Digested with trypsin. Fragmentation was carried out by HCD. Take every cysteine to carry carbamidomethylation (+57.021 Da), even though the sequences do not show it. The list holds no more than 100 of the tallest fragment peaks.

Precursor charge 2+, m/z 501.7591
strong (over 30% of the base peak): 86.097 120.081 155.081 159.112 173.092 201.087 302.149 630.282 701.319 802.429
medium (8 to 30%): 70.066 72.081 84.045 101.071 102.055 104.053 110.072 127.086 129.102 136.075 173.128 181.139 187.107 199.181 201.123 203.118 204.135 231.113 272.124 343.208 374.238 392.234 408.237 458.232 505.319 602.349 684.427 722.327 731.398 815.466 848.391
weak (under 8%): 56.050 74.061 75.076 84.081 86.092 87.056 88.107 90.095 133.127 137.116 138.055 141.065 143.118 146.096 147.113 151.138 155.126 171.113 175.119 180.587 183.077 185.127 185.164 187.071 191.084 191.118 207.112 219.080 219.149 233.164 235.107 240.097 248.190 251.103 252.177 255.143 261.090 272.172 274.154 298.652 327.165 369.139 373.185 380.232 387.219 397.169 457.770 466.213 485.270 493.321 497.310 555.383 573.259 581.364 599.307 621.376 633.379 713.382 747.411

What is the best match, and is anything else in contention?
  AQ[+0.9840]AEVEGLGK - high, 99%

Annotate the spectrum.
72.081	imm V
84.045	imm E-H2O
84.081	imm K-NH3
86.097	imm L/I
102.055	imm E
129.102	y1-H2O
147.113	y1
173.092	a2
183.077	b2-H2O
187.107	y2-NH3
201.087	b2
204.135	y2
272.124	b3
374.238	y4
485.270	y5-H2O
602.349	y6
713.382	y7-H2O
731.398	y7
802.429	y8

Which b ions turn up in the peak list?
b2 and b3.

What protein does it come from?
Plectin (PLEC, Q15149), residues 1166 to 1175.

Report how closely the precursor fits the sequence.
Using the theoretical m/z of 501.7587, one obtains an error of +0.7 ppm.